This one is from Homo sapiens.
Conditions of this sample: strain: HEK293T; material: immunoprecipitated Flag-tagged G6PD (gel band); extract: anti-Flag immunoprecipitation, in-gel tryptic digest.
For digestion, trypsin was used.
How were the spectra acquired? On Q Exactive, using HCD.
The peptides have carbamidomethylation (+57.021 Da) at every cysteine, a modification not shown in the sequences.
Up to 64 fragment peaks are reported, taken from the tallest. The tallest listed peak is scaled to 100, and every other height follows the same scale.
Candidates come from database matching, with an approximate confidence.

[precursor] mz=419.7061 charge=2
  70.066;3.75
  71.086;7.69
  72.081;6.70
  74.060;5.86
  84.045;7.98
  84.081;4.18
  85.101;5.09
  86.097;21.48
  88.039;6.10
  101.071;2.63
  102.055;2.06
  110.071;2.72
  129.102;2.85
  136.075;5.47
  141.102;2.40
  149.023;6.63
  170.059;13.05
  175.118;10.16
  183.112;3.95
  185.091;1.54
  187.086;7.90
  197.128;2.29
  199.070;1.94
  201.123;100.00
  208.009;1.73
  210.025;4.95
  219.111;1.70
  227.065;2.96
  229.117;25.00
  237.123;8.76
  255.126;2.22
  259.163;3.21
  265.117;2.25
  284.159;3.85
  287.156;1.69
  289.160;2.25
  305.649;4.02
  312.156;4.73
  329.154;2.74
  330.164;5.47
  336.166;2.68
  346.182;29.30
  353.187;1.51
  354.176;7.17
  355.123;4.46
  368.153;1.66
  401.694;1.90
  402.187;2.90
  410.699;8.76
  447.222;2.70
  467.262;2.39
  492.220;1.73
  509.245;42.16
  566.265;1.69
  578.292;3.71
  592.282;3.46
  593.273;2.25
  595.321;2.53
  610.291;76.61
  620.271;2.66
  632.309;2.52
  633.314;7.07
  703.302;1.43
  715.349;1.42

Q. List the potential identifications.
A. DLTYGNR, almost certain, 98%

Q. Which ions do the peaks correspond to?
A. 175.12 -> y1, 289.16 -> y2, 346.18 -> y3, 509.25 -> y4, 255.13 -> y4 2+, 610.29 -> y5, 305.65 -> y5 2+, 229.12 -> b2, 330.16 -> b3, 329.15 -> y3-NH3, 492.22 -> y4-NH3, 592.28 -> y5-H2O, 353.19 -> y6-H2O 2+, 312.16 -> b3-H2O, 88.04 -> a1, 201.12 -> a2, 410.70 -> parent-H2O 2+, 237.12 -> int TY-CO, 265.12 -> int TY, 74.06 -> immonium T, 86.10 -> immonium L/I, 136.08 -> immonium Y